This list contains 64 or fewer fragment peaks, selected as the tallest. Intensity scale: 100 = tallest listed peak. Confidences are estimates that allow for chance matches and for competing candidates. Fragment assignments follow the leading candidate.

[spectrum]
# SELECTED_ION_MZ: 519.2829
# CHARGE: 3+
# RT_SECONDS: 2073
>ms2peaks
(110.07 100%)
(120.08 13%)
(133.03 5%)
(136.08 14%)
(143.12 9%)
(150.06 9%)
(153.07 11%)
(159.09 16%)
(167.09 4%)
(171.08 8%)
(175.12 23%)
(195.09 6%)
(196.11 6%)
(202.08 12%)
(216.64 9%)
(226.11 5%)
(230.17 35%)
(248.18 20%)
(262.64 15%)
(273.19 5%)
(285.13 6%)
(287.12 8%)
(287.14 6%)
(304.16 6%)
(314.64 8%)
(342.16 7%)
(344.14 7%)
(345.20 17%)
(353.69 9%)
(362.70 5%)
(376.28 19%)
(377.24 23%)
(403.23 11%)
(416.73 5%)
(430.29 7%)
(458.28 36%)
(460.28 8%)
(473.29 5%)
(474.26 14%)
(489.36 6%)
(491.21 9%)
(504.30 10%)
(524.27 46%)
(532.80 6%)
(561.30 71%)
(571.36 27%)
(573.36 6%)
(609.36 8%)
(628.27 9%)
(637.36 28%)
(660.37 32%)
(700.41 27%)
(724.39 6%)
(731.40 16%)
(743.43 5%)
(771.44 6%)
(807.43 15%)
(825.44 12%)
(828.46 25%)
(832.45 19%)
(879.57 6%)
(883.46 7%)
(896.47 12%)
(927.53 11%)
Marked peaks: {"y1 +R": 175.12, "y2 +E": 304.16, "y3 +V": 403.23, "y4 +A": 474.26, "y5 +S": 561.30, "y6 +V": 660.37, "y7 +A": 731.40, "y8 +T": 832.45, "y8^2+": 416.73, "b1 +(tmt)-F": 377.24, "b2 +M(ox)": 524.27, "b3 +L": 637.36, "b4 +S": 724.39, "b5 +T": 825.44, "b6 +A": 896.47, "y2-NH3": 287.14, "b2-CH4SO": 460.28, "b3-CH4SO": 573.36, "b5-H2O": 807.43, "a3": 609.36, "immonium F": 120.08, "cleaved tag": 230.17}
Top hit: (tmt)-FM(ox)LSTAVSAVER, secure
Modifications: a TMT 6/10/11-plex tag on the N-terminus and oxidation on M2
Chemical formula: C65[13C]4H115N16[15N]O21S
Calculated monoisotopic mass: 1554.8279 Da
Precursor error: -0.6 ppm
Residues the ladder does not order: none

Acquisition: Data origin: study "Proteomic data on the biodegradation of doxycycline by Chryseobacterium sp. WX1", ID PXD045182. The sample under study is from Chryseobacterium sp. P567. Conditions of this sample: strain: WX1; material: cells; time: 24 h; medium: doxycycline degradation medium. Digestion: trypsin. MS instrument: Orbitrap Exploris 480 | fragmentation: HCD.